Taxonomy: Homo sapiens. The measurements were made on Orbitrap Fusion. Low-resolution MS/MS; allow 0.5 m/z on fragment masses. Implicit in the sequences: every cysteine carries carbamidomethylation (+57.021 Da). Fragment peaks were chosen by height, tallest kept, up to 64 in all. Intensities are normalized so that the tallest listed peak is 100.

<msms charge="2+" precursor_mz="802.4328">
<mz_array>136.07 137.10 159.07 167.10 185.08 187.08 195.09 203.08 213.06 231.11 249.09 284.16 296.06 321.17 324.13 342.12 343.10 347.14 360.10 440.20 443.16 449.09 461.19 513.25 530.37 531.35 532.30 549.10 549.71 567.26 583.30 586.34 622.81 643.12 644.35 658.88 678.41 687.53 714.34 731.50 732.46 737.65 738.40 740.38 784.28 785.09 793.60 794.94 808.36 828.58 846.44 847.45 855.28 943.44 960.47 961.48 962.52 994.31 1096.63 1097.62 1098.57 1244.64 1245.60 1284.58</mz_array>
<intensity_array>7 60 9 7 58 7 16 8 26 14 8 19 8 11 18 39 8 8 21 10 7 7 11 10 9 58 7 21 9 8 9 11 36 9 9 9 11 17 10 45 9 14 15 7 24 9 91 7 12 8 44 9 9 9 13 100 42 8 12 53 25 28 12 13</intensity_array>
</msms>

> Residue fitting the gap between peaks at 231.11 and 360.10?
Here the gap is 128.99, a match for glutamate (E) with its residue mass of 129.04.

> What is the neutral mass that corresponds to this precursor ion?
The value is 1602.851 Da, the product of (m/z − 1.00728) and 2.

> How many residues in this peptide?
13 residues.

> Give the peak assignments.
y1: 185.08
y2: 321.17
y4: 531.35
y6: 731.50
y7: 846.44
y8: 961.48
y9: 1097.62
y10: 1244.64
y10²⁺: 622.81
y11²⁺: 687.53
y12²⁺: 738.40
b2: 231.11
b3: 360.10
b8: 960.47
y1-H2O: 167.10
y4-H2O: 513.25
b2-H2O: 213.06
b3-H2O: 342.12
b6-H2O: 740.38
b7-H2O: 855.28
a2: 203.08
b8-NH3 or y8-H2O: 943.44
p-H2O²⁺: 793.60
y4+i: 532.30
y6+i: 732.46
y7+i: 847.45
y8+i: 962.52
y9+i: 1098.57
y10+i: 1245.60

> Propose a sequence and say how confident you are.
ETEFK[+8.0142]DDSLPIK[+8.0142]R[+10.0083]
Estimated probability: 0.99

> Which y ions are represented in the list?
y1, y2, y4, y6, y7, y8, y9, y10, y11 and y12.